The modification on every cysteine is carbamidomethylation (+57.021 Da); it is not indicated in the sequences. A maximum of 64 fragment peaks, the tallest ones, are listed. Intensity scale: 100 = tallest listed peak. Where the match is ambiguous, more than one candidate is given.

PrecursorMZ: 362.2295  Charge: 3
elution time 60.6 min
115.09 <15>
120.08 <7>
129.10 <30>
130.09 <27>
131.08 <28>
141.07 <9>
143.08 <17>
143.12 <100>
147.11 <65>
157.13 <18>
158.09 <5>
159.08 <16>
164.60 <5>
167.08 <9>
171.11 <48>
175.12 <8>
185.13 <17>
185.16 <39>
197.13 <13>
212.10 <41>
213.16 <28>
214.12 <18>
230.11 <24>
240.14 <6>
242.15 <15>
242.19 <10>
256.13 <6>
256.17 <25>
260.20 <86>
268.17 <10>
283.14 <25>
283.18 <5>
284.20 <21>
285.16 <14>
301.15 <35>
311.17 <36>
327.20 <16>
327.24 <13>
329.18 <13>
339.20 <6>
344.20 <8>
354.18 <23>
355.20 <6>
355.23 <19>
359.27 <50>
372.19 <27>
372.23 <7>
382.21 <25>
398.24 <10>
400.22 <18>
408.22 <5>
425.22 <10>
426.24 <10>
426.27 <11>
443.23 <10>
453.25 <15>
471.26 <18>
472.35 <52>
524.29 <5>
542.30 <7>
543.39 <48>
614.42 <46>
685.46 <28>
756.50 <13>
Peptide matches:
1) AVASAAAALVLK: very high
PTMs: none; Mass error: +1.4 ppm; Share of listed intensity explained: 83%; Backbone bonds with an ion: 10 of 11; Neutral mass: 1083.667 Da
What each peak is:
115.09 <15> <AA-CO internal>
120.08 <7> <unknown>
129.10 <30> <y1-H2O>
130.09 <27> <y1-NH3>
131.08 <28> <AS-CO internal>
141.07 <9> <AS-H2O internal>
143.08 <17> <AA internal>
143.12 <100> <a2>
147.11 <65> <y1>
157.13 <18> <AL-CO internal>
158.09 <5> <unknown>
159.08 <16> <AS internal>
164.60 <5> <unknown>
167.08 <9> <unknown>
171.11 <48> <b2>
175.12 <8> <unknown>
185.13 <17> <AL internal>
185.16 <39> <LV-CO internal>
197.13 <13> <unknown>
212.10 <41> <ASA-H2O internal>
213.16 <28> <LV internal>
214.12 <18> <AAA internal>
230.11 <24> <ASA internal>
240.14 <6> <unknown>
242.15 <15> <b3>
242.19 <10> <y2-H2O>
256.13 <6> <unknown>
256.17 <25> <AAL internal>
260.20 <86> <y2>
268.17 <10> <unknown>
283.14 <25> <unknown>
283.18 <5> <unknown>
284.20 <21> <ALV internal>
285.16 <14> <AAAA internal>
301.15 <35> <ASAA internal>
311.17 <36> <b4-H2O>
327.20 <16> <AAAL internal>
327.24 <13> <unknown>
329.18 <13> <b4>
339.20 <6> <unknown>
344.20 <8> <unknown>
354.18 <23> <unknown>
355.20 <6> <unknown>
355.23 <19> <AALV internal>
359.27 <50> <y3>
372.19 <27> <unknown>
372.23 <7> <a5>
382.21 <25> <b5-H2O>
398.24 <10> <unknown>
400.22 <18> <b5>
408.22 <5> <unknown>
425.22 <10> <unknown>
426.24 <10> <unknown>
426.27 <11> <unknown>
443.23 <10> <unknown>
453.25 <15> <b6-H2O>
471.26 <18> <b6>
472.35 <52> <y4>
524.29 <5> <unknown>
542.30 <7> <b7>
543.39 <48> <y5>
614.42 <46> <y6>
685.46 <28> <y7>
756.50 <13> <y8>

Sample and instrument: Taxonomy: Homo sapiens. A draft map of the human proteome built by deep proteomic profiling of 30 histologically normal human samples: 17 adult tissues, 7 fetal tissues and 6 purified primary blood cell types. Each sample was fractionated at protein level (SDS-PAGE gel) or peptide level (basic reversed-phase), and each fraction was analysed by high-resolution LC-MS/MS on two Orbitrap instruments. Sample details: clinical group: histologically normal; time: adult; material: natural killer cells; extract: SDS-PAGE gel protein fractionation; method: gel fractionation, LTQ Orbitrap Elite; fraction: 04. The peptides result from digestion with trypsin. Peptides were fragmented with HCD.